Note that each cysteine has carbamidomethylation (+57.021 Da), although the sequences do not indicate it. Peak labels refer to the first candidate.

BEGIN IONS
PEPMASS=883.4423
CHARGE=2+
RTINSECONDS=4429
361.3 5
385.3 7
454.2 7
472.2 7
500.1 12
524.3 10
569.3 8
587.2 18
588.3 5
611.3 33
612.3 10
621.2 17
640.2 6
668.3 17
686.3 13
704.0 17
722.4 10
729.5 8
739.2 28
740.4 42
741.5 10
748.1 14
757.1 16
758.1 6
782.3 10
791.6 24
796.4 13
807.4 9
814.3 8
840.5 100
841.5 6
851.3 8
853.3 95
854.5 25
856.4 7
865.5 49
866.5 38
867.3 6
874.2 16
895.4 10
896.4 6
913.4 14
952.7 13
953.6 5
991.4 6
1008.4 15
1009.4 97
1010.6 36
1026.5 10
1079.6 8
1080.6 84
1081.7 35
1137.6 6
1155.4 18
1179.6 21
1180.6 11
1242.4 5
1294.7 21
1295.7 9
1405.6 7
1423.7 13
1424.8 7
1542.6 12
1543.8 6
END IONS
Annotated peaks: {"361.3": "y3 +HAK[Label:13C(6)]", "524.3": "y4 +Y", "611.3": "y5 +S", "740.4": "y6 +E", "853.3": "y7 +L", "952.7": "y8 +V", "1009.4": "y9 +G", "1080.6": "y10 +A", "1179.6": "y11 +V", "1294.7": "y12 +D", "1423.7": "y13 +E", "748.1": "y14(2+) +A", "791.6": "y15(2+) +S", "472.2": "b5", "587.2": "b6 +D", "686.3": "b7 +V", "814.3": "b9 +AG", "913.4": "b10 +V", "1026.5": "b11 +L", "1155.4": "b12 +E", "1405.6": "b14 +SY", "1542.6": "b15 +H", "807.4": "b16(2+) +A", "722.4": "y6-H2O", "991.4": "y9-H2O", "454.2": "b5-H2O", "668.3": "b7-H2O", "739.2": "b8-H2O", "796.4": "b9-H2O", "895.4": "b10-H2O", "1008.4": "b11-H2O", "1137.6": "b12-H2O", "874.2": "precursor-H2O(2+)", "588.3": "b6+i", "612.3": "y5+i", "741.5": "y6+i", "854.5": "y7+i", "953.6": "y8+i", "1010.6": "y9+i", "1081.7": "y10+i", "1180.6": "y11+i", "1295.7": "y12+i", "1424.8": "y13+i"}
Matches:
  SPSAEDVAGVLESYHAK[Label:13C(6)] | very strong, 99%
Precursor error: +4.2 ppm | Share of listed intensity explained: 72% | Bonds covered: 15 of 16 | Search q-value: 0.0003 | Species: Mus musculus | Precursor neutral mass: 1764.870 Da | Residues the ladder does not order: S1-P2

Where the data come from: The sample derives from Mus musculus. The sample: strain: TtT/GF; material: cultured cells; silac mix: vehicle (light) and SB431542 TGFβ receptor I inhibitor (heavy); fraction: fraction 5. Protease used: trypsin. The mass spectrometer used for acquisition was LTQ Orbitrap. Expect fragment mass errors of up to 0.5 m/z.